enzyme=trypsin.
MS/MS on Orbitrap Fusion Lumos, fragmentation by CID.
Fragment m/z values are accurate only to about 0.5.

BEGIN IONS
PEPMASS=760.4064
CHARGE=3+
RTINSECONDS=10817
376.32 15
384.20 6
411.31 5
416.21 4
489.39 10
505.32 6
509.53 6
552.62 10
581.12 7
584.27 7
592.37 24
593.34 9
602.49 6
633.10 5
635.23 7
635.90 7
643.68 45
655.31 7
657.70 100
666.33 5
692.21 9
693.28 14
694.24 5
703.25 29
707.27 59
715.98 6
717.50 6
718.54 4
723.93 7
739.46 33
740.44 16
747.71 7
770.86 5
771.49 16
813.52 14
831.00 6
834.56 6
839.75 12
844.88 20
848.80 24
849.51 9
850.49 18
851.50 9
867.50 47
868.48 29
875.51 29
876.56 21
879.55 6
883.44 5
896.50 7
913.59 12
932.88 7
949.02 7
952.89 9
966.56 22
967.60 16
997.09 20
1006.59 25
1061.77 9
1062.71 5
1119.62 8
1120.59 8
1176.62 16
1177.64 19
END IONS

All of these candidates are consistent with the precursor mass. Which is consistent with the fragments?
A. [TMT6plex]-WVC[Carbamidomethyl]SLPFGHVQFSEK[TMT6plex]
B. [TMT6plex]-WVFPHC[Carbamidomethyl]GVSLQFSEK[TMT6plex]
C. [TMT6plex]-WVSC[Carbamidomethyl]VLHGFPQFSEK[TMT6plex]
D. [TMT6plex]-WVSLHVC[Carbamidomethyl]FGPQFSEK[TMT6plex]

Result: A, [TMT6plex]-WVC[Carbamidomethyl]SLPFGHVQFSEK[TMT6plex]. Counting the matched b and y ions gives 20 for A, 15 for B, 14 for C and 14 for D.

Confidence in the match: secure, 98%
Peak labels: y1 (376.32), b1 (416.21), y2 (505.32), y7++ (552.62), y3 (592.37), y3 13C (593.34), b9++ (657.70), y10++ (703.25), b10++ (707.27), y4 (739.46), y4 13C (740.44), b11++ (770.86), b12++ (844.88), y5-H2O (849.51), y5-NH3 (850.49), y5-NH3 13C (851.50), y5 (867.50), y5 13C (868.48), b5 (875.51), b5 13C (876.56), b14++ (952.89), y6 (966.56), y6 13C (967.60), b7 (1119.62), b8 (1176.62)